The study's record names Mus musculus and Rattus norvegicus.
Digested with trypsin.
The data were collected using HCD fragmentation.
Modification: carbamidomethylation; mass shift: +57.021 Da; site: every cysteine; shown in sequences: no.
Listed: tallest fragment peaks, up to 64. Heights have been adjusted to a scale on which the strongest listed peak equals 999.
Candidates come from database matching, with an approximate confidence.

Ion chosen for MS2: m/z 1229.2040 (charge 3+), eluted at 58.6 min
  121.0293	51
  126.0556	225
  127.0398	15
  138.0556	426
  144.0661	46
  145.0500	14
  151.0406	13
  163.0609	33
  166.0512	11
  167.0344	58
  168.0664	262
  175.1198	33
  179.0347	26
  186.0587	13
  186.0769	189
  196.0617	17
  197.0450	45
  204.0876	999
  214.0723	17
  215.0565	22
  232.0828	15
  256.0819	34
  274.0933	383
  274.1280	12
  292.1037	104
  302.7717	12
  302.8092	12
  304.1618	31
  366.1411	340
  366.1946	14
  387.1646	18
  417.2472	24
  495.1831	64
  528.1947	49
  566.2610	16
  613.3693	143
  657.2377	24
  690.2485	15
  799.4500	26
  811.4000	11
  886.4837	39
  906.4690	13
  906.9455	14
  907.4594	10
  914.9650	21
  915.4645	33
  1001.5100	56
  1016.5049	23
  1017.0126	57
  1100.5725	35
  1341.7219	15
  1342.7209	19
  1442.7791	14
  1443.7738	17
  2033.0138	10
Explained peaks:
| m/z | ion |
|---|---|
| 175.1198 | y1 |
| 304.1618 | y2 |
| 417.2472 | y3 |
| 613.3693 | y5 |
| 799.4500 | y6 |
| 886.4837 | y7 |
| 1001.5100 | y8 |
| 1100.5725 | y9 |
| 1341.7219 | y11 |
| 1442.7791 | y12 |
| 387.1646 | b5 |
| 811.4000 | b9-NH3 |
| 138.0556 | HexNAc fragment |
| 144.0661 | HexNAc fragment |
| 168.0664 | HexNAc-2H2O |
| 186.0769 | HexNAc-H2O |
| 204.0876 | HexNAc |
| 274.0933 | NeuAc-H2O |
| 292.1037 | NeuAc |
| 366.1411 | HexHexNAc |
| 528.1947 | Hex2HexNAc |
| 657.2377 | HexHexNAcNeuAc |
| 914.9650 | Y0++ |
| 1016.5049 | Y1++ |
| 915.4645 | Y0++ 13C |
| 1342.7209 | y11 13C |
| 1443.7738 | y12 13C |
Ranked matches:
1. SGGNATLQVDSWPVIER, glycosylated (about 1857 Da of glycan, composition uncertain), probability 0.90
Neutral mass: 3684.590 Da